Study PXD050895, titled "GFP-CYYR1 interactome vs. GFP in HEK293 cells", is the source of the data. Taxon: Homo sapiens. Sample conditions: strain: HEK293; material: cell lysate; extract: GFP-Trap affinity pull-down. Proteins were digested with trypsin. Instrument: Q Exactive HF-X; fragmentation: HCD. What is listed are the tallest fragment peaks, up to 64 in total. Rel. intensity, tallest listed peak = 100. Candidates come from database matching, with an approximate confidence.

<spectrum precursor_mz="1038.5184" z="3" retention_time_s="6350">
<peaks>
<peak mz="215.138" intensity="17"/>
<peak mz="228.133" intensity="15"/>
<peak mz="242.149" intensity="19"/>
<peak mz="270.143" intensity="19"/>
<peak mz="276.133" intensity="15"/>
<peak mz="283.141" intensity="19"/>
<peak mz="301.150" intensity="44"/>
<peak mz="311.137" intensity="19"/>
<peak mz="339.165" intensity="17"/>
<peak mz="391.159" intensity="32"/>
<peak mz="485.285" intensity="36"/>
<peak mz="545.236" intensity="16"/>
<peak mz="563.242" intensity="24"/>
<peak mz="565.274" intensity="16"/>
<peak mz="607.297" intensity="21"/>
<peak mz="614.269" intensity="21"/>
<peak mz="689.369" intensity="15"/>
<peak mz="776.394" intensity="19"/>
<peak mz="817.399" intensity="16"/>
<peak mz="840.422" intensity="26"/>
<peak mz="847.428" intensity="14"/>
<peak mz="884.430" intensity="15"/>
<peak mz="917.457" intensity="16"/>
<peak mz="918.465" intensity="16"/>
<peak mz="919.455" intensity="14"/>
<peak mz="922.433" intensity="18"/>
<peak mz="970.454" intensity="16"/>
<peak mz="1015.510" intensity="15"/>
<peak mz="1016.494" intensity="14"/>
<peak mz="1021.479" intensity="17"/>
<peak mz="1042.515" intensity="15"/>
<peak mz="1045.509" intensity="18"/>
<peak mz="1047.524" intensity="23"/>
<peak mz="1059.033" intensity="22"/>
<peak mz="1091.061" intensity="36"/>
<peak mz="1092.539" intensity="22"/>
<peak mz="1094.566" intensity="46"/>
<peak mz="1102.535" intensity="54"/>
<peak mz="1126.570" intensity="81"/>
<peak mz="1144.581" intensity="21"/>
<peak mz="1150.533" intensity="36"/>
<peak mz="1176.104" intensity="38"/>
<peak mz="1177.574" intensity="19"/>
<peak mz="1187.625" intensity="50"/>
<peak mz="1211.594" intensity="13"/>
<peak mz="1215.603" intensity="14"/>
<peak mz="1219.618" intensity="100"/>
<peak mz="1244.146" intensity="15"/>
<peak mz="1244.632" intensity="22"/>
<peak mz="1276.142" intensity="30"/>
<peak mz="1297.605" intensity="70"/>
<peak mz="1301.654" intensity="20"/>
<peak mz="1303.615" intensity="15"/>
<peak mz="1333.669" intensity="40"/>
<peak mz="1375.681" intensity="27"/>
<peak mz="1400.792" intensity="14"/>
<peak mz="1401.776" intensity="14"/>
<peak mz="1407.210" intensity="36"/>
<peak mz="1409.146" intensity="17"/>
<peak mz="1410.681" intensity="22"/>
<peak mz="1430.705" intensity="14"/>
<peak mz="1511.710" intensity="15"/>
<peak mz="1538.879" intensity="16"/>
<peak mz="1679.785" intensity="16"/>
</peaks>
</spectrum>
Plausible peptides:
1) TAQFDISVASEIMAVLALTTSLEDM(+15.99)RER (80%)
2) TAQFDISVASEIM(+15.99)AVLALTTSLEDMRER (10%)
Protein match: C-1-tetrahydrofolate synthase, cytoplasmic (MTHFD1, P11586); Protein positions: 558-585
Ions assigned (first sequence):
283.14	b3-H2O
301.15	b3
391.16	int QFD
545.24	b5-H2O
563.24	b5
607.30	y4
917.46	y16-H2O(2+)
1047.52	y18(2+)
1091.06	y19(2+)
1094.57	y20-CH4SO(2+)
1126.57	y20(2+)
1176.10	y21(2+)
1219.62	y22(2+)
1244.63	b12-H2O
1276.14	y23(2+)
1333.67	y24(2+)
1375.68	b13-H2O
1407.21	y25(2+)